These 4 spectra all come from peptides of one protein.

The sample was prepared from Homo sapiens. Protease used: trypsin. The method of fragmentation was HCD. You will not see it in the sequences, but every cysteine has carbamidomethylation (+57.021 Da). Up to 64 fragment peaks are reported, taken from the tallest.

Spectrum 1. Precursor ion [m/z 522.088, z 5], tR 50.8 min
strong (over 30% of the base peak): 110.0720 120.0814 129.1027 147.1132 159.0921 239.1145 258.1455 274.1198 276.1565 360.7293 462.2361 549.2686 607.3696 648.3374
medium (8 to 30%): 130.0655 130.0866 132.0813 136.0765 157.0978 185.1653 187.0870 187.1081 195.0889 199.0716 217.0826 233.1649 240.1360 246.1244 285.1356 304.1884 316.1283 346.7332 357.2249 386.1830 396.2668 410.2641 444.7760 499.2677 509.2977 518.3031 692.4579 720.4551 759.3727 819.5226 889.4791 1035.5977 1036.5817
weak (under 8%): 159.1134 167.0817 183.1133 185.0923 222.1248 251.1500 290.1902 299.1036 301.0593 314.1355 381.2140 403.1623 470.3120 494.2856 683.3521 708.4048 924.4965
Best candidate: ISRIHLVSEPSITHFLQVSWEK
Confidence: near certain, 99%
Assignments: 549.2686: y4, 110.0720: imm H, 120.0814: imm F, 258.1455: y2-H2O, 607.3696: b5, 462.2361: y3, 276.1565: y2, 147.1132: y1, 129.1027: y1-H2O, 274.1198: int(SW), 648.3374: y5, 239.1145: int(TH), 159.0921: imm W, 360.7293: b6++, 130.0866: y1-NH3, 819.5226: b7, 720.4551: b6, 246.1244: int(SW-CO), 410.2641: b7++, 1035.5977: b9, 518.3031: b9++, 217.0826: int(SE), 509.2977: b9-H2O++, 386.1830: int(THF), 357.2249: b3, 285.1356: int(HF), 444.7760: b8-H2O++, 316.1283: int(WE), 157.0978: int(PS-CO), 499.2677: int(ITHF), 889.4791: y7, 304.1884: b5++, 199.0716: int(SE-H2O), 187.1081: int(VS), 692.4579: a6, 759.3727: y6-NH3, 683.3521: int(PSITHF), 403.1623: int(SWE), 185.0923: int(PS), 183.1133: b2-H2O, 470.3120: b4, 251.1500: int(IH), 167.0817: int(PS-H2O), 159.1134: int(VS-CO), 314.1355: int(SEP), 708.4048: b13-H2O++, 494.2856: int(SRIH)

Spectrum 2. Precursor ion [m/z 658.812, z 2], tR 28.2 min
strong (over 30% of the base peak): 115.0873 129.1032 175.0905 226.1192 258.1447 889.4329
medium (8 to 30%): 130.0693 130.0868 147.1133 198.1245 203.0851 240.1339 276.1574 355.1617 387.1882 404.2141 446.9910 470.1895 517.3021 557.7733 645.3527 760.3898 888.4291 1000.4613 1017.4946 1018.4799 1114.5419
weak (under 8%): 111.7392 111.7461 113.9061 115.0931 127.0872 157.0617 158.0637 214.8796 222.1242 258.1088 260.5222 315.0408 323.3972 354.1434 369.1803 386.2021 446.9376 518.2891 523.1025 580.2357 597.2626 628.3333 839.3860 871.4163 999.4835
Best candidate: MAPQEN[+0.9840]QLQEK
Confidence: very likely, 95%
Assignments: 226.1192: int(PQ), 889.4329: y7, 175.0905: a2, 258.1447: y2-H2O, 129.1032: y1-H2O, 1114.5419: y9, 147.1133: y1, 355.1617: int(PQE), 1017.4946: y8, 1000.4613: y8-NH3, 130.0868: y1-NH3, 276.1574: y2, 760.3898: y6, 198.1245: int(PQ-CO), 470.1895: int(PQEN[+0.9840]), 517.3021: y4, 557.7733: y9++, 387.1882: y3-NH3, 203.0851: b2, 404.2141: y3, 645.3527: y5, 628.3333: y5-NH3, 871.4163: y7-H2O, 386.2021: y3-H2O, 258.1088: int(QE), 999.4835: y8-H2O

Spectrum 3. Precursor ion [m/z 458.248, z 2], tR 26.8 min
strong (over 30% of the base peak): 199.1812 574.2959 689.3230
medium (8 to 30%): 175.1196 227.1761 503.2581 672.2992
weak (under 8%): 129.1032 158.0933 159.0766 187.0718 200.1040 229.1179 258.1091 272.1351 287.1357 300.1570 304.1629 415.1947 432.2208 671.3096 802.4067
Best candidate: LLN[+0.9840]AAQER
Confidence: near certain, 99%
Assignments: 199.1812: a2, 689.3230: y6, 574.2959: y5, 175.1196: y1, 503.2581: y4, 227.1761: b2, 672.2992: y6-NH3, 802.4067: y7, 159.0766: int(N[+0.9840]A-CO), 432.2208: y3, 258.1091: int(QE), 158.0933: y1-NH3, 187.0718: int(N[+0.9840]A), 304.1629: y2, 671.3096: y6-H2O, 287.1357: y2-NH3, 300.1570: int(LN[+0.9840]A), 200.1040: int(AQ), 229.1179: int(LN[+0.9840]), 415.1947: y3-NH3

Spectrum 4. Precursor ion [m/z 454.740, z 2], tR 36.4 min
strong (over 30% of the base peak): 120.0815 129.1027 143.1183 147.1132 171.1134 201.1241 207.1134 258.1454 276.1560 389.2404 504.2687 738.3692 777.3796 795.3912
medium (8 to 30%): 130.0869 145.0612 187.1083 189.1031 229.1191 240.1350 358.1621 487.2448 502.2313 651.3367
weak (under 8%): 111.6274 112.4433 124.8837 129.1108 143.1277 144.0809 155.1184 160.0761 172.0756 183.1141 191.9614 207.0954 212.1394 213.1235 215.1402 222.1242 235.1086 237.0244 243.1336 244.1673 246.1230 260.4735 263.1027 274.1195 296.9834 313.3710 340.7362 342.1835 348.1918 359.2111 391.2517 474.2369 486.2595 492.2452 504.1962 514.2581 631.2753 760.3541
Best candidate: LGSFN[+0.9840]LEK
Confidence: near certain, 99%
Assignments: 504.2687: y4, 795.3912: y7, 171.1134: b2, 389.2404: y3, 258.1454: b3, 147.1132: y1, 738.3692: y6, 143.1183: a2, 129.1027: y1-H2O, 276.1560: y2, 120.0815: imm F, 207.1134: int(SF-CO), 777.3796: y7-H2O, 201.1241: int(N[+0.9840]L-CO), 240.1350: b3-H2O, 130.0869: y1-NH3, 651.3367: y5, 487.2448: y4-NH3, 145.0612: int(GS), 358.1621: int(N[+0.9840]LE), 502.2313: b5-H2O, 229.1191: int(N[+0.9840]L), 486.2595: y4-H2O, 235.1086: int(SF), 263.1027: int(FN[+0.9840]), 215.1402: int(LE-CO), 243.1336: int(LE)

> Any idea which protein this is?
DNA repair protein XRCC4 (XRCC4, Q13426).

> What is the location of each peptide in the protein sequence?
ISRIHLVSEPSITHFLQVSWEK (5-26), LGSFNLEK (108-115), LLNAAQER (198-205), MAPQENQLQEK (286-296).

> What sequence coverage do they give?
Sequence coverage: 49/336 residues, 15%.